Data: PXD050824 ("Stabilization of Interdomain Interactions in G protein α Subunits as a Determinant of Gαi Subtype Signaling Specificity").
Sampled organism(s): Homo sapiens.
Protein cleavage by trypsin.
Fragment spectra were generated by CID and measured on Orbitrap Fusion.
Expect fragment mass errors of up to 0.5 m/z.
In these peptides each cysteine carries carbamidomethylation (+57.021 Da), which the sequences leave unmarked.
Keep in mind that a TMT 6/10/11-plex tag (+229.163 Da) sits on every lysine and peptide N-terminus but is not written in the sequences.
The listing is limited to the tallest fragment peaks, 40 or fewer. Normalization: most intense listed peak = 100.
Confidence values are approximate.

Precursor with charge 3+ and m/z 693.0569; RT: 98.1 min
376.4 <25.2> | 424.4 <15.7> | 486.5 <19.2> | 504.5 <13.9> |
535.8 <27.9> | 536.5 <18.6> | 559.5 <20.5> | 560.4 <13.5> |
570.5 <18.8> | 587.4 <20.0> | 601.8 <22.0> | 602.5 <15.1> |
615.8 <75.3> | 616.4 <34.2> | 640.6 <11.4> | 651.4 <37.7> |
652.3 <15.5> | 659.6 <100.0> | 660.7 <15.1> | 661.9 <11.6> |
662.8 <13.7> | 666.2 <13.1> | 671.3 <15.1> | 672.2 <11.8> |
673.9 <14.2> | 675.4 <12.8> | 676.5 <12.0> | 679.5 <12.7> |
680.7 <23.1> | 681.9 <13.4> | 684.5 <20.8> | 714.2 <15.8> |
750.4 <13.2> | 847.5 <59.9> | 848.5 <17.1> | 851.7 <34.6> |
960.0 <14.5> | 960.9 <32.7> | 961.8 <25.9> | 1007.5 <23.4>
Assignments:
  376.4 y1
  651.4 y3
  750.4 y4
  847.5 y5
  424.4 y5^2
  1007.5 y6
  504.5 y6^2
  587.4 b1
  684.5 b2
  486.5 b4^2
  535.8 b5^2
  615.8 b6^2
  714.2 b8^2
  851.7 b10^2
  559.5 a1
  652.3 y3 iso1
  848.5 y5 iso1
Top candidate: KPTWVCPVCDK
Probability: 0.99
Modifications: only the fixed ones
Chemical formula: C85[13C]12H156N19[15N]3O23S2
Theoretical neutral mass: 2076.1469 Da
Precursor mass error: +1.0 ppm
Matched intensity: 49%
Cleavages seen: 8 of 10
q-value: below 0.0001
Protein match: E3 SUMO-protein ligase PIAS1 (PIAS1, O75925)
Residues: 369-379
Species: Homo sapiens
Precursor neutral mass: 2076.149 Da